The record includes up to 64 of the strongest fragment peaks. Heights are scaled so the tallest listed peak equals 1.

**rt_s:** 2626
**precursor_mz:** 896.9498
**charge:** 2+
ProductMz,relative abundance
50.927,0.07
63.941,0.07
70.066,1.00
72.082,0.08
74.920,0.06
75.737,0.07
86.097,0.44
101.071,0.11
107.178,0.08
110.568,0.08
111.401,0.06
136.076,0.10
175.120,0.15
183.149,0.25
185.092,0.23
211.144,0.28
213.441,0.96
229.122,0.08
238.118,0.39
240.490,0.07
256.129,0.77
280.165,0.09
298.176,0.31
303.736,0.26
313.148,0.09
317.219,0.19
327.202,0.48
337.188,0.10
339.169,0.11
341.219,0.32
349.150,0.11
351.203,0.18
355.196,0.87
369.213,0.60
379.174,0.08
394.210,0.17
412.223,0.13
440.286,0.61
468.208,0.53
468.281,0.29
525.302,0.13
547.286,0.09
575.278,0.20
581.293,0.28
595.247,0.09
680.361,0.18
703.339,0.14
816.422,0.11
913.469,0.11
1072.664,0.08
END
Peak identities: y1 (175.120); y3 (379.174); y5 (595.247); b2 (211.144); b3 (298.176); b4 (369.213); b5 (468.281); b6 (525.302); b8 (816.422); b9 (913.469); b3-H2O (280.165); b4-H2O (351.203); a2 (183.149); a4 (341.219); a5 (440.286); int. PSA-H2O (238.118); int. PSA (256.129); int. GYQ (349.150); int. PSAV (355.196); int. PSAVGY (575.278); P immonium (70.066); V immonium (72.082); L/I immonium (86.097); Q immonium (101.071); Y immonium (136.076)
Proposed sequence: IPSAVGYQPTLASEM[Oxidation]GR (firm, 99%)
Formula: C77H125N21O26S
Theoretical neutral mass: 1791.8825 Da
Precursor mass error: +1.4 ppm
Intensity explained: 62%
Protein match: ATP synthase subunit beta (atpD, A0A3F3H0Q5)
Taxon: Fructobacillus tropaeoli
Residues whose order the peaks leave open: I1-P2, Y7-Q8, T10-A12, S13-E14, M15-G16

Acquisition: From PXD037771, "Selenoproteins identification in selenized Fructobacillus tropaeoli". Sampled organism(s): Fructobacillus tropaeoli. Sample details: strain: CRL 2034; material: cell-free extract; medium: MRSf; time: 24 h growth; extract: size-exclusion chromatography selenium peak fraction, trypsin digest. Cleavage enzyme: trypsin. Run on Q Exactive HF, fragmented with HCD.